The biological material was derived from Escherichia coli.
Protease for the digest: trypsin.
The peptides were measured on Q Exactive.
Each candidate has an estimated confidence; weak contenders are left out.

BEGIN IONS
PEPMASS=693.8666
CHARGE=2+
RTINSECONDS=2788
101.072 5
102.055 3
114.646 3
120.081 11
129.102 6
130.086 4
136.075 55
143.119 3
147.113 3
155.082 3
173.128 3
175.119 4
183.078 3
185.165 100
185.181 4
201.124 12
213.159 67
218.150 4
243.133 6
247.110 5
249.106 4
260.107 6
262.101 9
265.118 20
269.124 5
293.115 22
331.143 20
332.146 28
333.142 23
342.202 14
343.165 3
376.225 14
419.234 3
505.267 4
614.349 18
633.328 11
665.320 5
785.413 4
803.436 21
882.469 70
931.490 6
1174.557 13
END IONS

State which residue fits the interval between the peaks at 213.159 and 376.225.
gap=163.066; residue=tyrosine (Y); residue mass=163.063

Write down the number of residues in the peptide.
The peptide is 13 residues long.

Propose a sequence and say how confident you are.
LVYEPGNPLADAK
ID confidence: near certain
Not ruled out: n/a

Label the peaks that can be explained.
* 102.055 = imm(E)
* 129.102 = y1-H2O
* 130.086 = y1-NH3
* 136.075 = imm(Y)
* 147.113 = y1
* 155.082 = internal-PG
* 185.165 = a2
* 201.124 = y2-NH3
* 213.159 = b2
* 218.150 = y2
* 265.118 = internal-YE-CO
* 269.124 = internal-PGN
* 293.115 = internal-YE
* 376.225 = b3
* 505.267 = b4
* 614.349 = y6
* 785.413 = y8
* 882.469 = y9
Another precursor seems to contribute: VIELQGIAGTSAAR, 2+, precursor 693.39. Ions: y1 175.119, b3 342.202, y7 633.328, y9 803.436, y10 931.490